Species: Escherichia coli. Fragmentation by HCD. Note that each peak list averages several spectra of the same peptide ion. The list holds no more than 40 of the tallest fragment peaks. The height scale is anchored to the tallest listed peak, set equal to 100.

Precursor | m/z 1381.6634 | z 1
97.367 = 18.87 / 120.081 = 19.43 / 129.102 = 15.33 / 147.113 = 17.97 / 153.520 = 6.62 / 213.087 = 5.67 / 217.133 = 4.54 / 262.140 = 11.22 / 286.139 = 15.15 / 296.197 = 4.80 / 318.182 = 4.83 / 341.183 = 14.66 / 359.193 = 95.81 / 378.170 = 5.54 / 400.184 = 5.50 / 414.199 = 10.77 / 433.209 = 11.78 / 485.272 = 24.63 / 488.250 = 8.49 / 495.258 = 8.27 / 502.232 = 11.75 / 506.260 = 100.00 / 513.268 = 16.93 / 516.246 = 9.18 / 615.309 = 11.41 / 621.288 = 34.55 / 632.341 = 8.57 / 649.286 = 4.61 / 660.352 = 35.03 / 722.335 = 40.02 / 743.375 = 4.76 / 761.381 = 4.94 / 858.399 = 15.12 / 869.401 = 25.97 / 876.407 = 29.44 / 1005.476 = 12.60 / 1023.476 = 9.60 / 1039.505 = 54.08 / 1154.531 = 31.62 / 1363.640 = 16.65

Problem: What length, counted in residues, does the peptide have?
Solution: Residues: 13.

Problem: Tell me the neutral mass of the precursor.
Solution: 1380.656 Da; that is (m/z − 1.00728) times 1.

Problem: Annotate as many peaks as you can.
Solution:
147.11: y1
262.14: y2
359.19: y3
506.26: y4
621.29: y5
722.34: y6
869.40: y7
1039.51: y9
1154.53: y10
400.18: b5
513.27: b6
761.38: b8
876.41: b9
1023.48: b10
129.10: y1-H2O
341.18: y3-H2O
488.25: y4-H2O
495.26: b6-H2O
743.38: b8-H2O
858.40: b9-H2O
1005.48: b10-H2O
485.27: a6
1363.64: prec-H2O
213.09: int. PD
286.14: int. N[Deamidated]GL
318.18: int. GLF
433.21: int. N[Deamidated]GLF
120.08: imm. F

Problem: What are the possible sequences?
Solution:
  AGVN[Deamidated]GLFTDFPDK - very strong